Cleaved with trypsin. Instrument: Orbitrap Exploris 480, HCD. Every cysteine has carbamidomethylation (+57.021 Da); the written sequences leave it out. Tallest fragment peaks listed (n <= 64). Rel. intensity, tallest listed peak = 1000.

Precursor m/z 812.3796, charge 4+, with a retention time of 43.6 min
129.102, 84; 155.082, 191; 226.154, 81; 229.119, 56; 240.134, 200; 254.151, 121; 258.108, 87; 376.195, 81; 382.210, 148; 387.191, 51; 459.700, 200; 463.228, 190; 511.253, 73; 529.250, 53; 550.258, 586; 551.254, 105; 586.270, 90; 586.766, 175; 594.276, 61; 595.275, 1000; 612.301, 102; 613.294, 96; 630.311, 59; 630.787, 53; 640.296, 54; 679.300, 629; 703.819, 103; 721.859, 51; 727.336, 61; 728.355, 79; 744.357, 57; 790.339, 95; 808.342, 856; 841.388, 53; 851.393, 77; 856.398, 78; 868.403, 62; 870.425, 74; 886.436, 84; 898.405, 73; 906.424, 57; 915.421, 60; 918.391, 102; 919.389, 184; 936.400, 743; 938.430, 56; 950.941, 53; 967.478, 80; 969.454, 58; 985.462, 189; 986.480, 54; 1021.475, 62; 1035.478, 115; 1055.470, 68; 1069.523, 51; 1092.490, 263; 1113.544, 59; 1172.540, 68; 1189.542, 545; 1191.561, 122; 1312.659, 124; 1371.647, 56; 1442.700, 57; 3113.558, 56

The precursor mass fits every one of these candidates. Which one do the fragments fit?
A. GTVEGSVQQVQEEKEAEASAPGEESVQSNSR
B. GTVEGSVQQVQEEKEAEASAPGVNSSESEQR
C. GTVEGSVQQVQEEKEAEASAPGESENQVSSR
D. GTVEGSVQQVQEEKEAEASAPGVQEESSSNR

D, sequence GTVEGSVQQVQEEKEAEASAPGVQEESSSNR.

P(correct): 0.99
Interpreted peaks: 376.195 y3, 463.228 y4, 550.258 y5, 679.300 y6, 808.342 y7, 936.400 y8, 1035.478 y9, 1092.490 y10, 1189.542 y11, 595.275 y11^2, 630.787 y12^2, 938.430 y18^2, 387.191 b4, 630.311 b7, 886.436 b9, 1113.544 b11, 1371.647 b13, 790.339 y7-18, 918.391 y8-18, 919.389 y8-17, 459.700 y8-18^2, 1172.540 y11-17, 586.270 y11-18^2, 586.766 y11-17^2, 240.134 b3-18, 612.301 b7-18, 868.403 b9-18, 967.478 b10-18, 841.388 b16-18^2, 906.424 b17-17^2, 985.462 b19-17^2, 155.082 PG internal, 229.119 VE internal, 254.151 PGV internal, 258.108 QE internal, 382.210 PGVQ internal, 511.253 PGVQE internal, 640.296 PGVQEE internal